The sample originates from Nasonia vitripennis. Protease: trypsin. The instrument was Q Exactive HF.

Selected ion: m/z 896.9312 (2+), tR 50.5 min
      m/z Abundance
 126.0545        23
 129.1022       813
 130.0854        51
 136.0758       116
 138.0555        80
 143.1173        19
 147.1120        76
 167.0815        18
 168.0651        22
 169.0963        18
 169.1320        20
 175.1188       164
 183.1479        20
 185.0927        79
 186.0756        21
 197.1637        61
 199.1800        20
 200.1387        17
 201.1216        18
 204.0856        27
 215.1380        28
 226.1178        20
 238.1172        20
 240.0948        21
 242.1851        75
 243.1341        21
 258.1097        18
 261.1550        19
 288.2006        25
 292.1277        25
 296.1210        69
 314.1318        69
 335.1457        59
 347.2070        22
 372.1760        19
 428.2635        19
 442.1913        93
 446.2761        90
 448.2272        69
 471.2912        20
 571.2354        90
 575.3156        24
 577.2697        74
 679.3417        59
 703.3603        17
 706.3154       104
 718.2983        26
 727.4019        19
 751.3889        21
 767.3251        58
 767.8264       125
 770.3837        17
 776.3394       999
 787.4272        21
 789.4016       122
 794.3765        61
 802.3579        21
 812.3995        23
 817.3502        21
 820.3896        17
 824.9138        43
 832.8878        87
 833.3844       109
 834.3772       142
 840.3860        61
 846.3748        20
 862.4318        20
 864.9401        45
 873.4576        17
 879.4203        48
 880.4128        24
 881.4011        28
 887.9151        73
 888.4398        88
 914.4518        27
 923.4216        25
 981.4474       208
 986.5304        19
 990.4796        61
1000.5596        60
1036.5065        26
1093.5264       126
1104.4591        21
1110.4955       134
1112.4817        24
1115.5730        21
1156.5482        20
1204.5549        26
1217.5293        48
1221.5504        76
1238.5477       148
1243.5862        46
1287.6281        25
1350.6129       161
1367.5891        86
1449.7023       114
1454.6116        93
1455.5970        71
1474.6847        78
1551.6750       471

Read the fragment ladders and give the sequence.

The neutral mass calculated from the precursor m/z 896.9312 and charge 2+ is 1791.848 Da.

The y series is read from the C-terminus and starts from water plus a proton (19.018):
y1 175.1188: +156.1010 = R
y2 335.1457: +160.0269 = C(+57.02)
y3 448.2272: +113.0815 = L/I
y4 577.2697: +129.0425 = E
y5 706.3154: +129.0457 = E
y6 834.3772: +128.0618 = Q
y7 981.4474: +147.0702 = F
y8 1110.4955: +129.0481 = E
y9 1238.5477: +128.0522 = Q
y10 1367.5891: +129.0414 = E
y11 1454.6116: +87.0225 = S
y12 1551.6750: +97.0634 = P
Last y ion to whole peptide (MH+): 241.18 = a mass that would fit K + L/I

The b ions, taken from the N-terminus, build up from a proton (1.007):
b2 242.1851: +241.1778 = a mass that would fit K + L/I
b(n) 812.3995: +570.2144 = a gap of unknown composition

Sequence with mass gaps: <241.1778>PSEQEFQEELC[Carbamidomethyl]R. L stands for leucine or isoleucine, which have the same mass.

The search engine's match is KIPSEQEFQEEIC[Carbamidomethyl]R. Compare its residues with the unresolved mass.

241.1778 = KI (calculated 241.179)
The peptide's calculated mass is 1791.846 Da.

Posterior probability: 99%
Ions assigned: {"PS-H2O internal": 167.0815, "y1": 175.1188, "PS internal": 185.0927, "EI-CO internal": 215.1380, "b2": 242.1851, "EI internal": 243.1341, "EQ internal": 258.1097, "PSE-H2O internal": 296.1210, "PSE internal": 314.1318, "y2": 335.1457, "EEI internal": 372.1760, "PSEQ internal": 442.1913, "y3": 448.2272, "PSEQE internal": 571.2354, "y4": 577.2697, "y5": 706.3154, "PSEQEF internal": 718.2983, "y12-H2O(2+)": 767.3251, "y12-NH3(2+)": 767.8264, "y12(2+)": 776.3394, "b7": 812.3995, "y6-NH3": 817.3502, "y13(2+)": 832.8878, "y13(2+) M+1": 833.3844, "y6": 834.3772, "p-H2O(2+)": 887.9151, "y7": 981.4474, "y8": 1110.4955, "y9": 1238.5477, "y10": 1367.5891, "y11": 1454.6116, "y12": 1551.6750}